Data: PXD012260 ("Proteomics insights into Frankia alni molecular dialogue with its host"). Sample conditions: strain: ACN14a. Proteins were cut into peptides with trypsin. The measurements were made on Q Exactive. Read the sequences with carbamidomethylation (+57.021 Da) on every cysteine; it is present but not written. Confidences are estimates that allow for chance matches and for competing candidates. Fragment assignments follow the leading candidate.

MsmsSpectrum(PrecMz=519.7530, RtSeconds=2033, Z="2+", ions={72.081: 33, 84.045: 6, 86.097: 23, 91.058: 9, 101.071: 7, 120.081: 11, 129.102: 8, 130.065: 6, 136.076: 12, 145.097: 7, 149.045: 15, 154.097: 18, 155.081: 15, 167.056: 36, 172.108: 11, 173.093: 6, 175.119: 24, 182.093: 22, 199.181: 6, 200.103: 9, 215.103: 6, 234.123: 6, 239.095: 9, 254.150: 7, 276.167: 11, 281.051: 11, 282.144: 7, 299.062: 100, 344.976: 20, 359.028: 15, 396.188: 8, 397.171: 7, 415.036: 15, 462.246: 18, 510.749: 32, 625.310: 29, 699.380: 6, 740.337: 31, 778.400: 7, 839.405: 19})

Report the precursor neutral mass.
The m/z less the proton mass (1.00728), all multiplied by 2, is 1037.491 Da.

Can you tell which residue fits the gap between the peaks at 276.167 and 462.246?
The interval measures 186.079 and matches tryptophan (W), residue mass 186.079.

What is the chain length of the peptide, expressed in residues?
It contains 8 residues.

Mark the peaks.
175.119 → y1
276.167 → y2
462.246 → y3
625.310 → y4
740.337 → y5
839.405 → y6
200.103 → b2
182.093 → b2-H2O
282.144 → b3-NH3
396.188 → b4-H2O
397.171 → b4-NH3
101.071 → a1
172.108 → a2
510.749 → precursor-H2O^2
215.103 → internal-VD
72.081 → imm. V
84.045 → imm. Q-NH3
136.076 → imm. Y

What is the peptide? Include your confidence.
QAVDYWTR
Probability correct: 99%

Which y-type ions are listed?
y1, y2, y3, y4, y5 and y6.

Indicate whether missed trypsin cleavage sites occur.
None present.